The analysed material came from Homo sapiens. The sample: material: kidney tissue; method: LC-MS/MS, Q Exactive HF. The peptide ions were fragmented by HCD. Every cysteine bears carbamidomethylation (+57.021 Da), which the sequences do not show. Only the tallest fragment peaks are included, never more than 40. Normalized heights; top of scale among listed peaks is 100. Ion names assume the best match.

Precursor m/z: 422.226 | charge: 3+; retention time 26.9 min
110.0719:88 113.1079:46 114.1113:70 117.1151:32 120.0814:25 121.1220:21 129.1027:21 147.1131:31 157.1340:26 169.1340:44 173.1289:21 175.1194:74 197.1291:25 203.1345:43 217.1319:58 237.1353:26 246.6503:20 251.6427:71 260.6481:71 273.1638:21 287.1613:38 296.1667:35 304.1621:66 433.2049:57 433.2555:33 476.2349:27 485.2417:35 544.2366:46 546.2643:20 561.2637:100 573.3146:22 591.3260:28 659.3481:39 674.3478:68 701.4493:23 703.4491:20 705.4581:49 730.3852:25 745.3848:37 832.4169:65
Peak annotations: 175.1194 [y1], 304.1621 [y2], 433.2049 [y3], 561.2637 [y4], 674.3478 [y5], 745.3848 [y6], 832.4169 [y7], 485.2417 [y8^2], 197.1291 [b2], 433.2555 [b4], 217.1319 [b4^2], 260.6481 [b5^2], 591.3260 [b6], 296.1667 [b6^2], 544.2366 [y4-NH3], 476.2349 [y8-H2O^2], 251.6427 [b5-H2O^2], 573.3146 [b6-H2O], 287.1613 [b6-H2O^2], 169.1340 [a2], 237.1353 [VH internal], 110.0719 [H immonium]
Putative IDs:
1. PVVHSALQEER (99%)
Mods: none
Matched intensity: 67%
Bonds covered: 9 of 10
Protein: 4'-phosphopantetheine phosphatase (PANK4, Q9NVE7)
Residues the ladder does not order: P1-V2